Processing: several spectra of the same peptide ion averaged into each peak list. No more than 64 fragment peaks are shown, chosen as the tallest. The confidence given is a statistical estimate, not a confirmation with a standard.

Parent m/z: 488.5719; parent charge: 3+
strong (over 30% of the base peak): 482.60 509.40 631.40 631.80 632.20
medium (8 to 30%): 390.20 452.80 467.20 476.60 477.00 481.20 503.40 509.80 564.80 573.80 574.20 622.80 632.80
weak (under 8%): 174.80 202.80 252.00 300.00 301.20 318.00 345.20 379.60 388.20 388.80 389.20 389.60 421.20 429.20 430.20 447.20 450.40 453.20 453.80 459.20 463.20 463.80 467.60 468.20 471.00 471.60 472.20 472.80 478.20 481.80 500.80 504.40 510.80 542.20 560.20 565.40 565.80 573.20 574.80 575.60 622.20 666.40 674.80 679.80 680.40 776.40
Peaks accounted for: y3 = 390.20, y4 = 503.40, y6 = 776.40, y7^2+ = 452.80, y8^2+ = 509.40, y9^2+ = 573.80, y10^2+ = 631.40, b3 = 318.00, b4 = 447.20, b5 = 560.20, b8^2+ = 481.20, y9-H2O^2+ = 564.80, y10-NH3^2+ or y10-H2O^2+ = 622.80, precursor-H2O^3+ = 482.60, y4 isotope = 504.40
Candidates, best first:
1) DSDELKSWINEK, firm
Modifications: none
Chemical formula: C63H98N16O24
Intensity explained: 47%
Bonds covered: 7 of 11
Order not fixed by the main ion series: D1-S2, S7-W8, N10-K12

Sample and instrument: Sample organism: Danio rerio. Fragmentation type: CID. The fragment scans are low resolution (about ±0.5 m/z).